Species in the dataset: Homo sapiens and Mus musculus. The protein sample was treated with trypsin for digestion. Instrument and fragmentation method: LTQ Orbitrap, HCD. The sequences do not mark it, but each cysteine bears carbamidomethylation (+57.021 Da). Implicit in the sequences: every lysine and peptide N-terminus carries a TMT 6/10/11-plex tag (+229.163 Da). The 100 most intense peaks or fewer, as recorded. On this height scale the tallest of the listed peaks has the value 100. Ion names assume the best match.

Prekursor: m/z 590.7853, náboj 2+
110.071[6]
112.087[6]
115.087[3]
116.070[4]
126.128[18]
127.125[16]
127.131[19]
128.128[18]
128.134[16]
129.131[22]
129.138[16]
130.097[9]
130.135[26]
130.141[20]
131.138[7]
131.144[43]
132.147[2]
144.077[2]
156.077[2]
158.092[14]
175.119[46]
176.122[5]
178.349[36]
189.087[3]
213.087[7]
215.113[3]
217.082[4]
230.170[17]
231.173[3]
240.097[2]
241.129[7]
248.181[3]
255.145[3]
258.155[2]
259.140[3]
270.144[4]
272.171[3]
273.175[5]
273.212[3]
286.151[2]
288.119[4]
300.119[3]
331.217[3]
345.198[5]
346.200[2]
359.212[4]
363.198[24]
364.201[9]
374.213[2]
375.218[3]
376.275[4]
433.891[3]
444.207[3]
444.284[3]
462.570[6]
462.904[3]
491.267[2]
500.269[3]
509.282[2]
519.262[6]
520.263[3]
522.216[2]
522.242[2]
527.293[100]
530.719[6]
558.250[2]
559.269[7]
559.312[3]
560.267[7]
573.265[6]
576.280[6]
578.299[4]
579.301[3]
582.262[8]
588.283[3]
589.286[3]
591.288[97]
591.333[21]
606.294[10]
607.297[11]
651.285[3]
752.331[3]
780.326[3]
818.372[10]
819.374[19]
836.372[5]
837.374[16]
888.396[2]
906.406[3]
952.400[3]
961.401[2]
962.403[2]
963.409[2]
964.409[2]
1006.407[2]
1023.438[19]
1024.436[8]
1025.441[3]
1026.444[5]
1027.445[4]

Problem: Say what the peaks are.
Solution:
y(1)+ 175.119
tag reporter 131.144
tag reporter 130.135
y(3)+ 363.198
tag reporter 129.131
tag reporter 130.141
tag reporter 127.131
tag reporter 128.128
tag reporter 126.128
tag ion 230.170
tag reporter 127.125
tag reporter 129.138
tag reporter 128.134
y(1)-NH3+ 158.092
b(4)+ 606.294
b(6)+ 818.372
y(3)+ isotope 364.201
tag reporter 131.138
immonium R-NH3 112.087
b(3)+ 519.262
y(8)+ 836.372
y(1)+ isotope 176.122
b(1)+ 345.198
a(4)+ 578.299
a(4)+ isotope 579.301
y(2)-NH3+ 259.140
b(3)+ isotope 520.263
tag ion isotope 231.173
int. SPD 300.119
b(4)-H2O+ 588.283
y(5)-NH3+ 558.250
tag reporter isotope 132.147
y(2)-H2O+ 258.155
b(1)+ isotope 346.200
a(3)+ 491.267

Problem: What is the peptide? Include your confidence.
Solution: DSSSPDSTR (confidence 99%)

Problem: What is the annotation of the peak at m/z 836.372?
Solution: The annotation at m/z 836.372 is y(8)+, which stands for the last 8 residues (SSSPDSTR), charge 1+.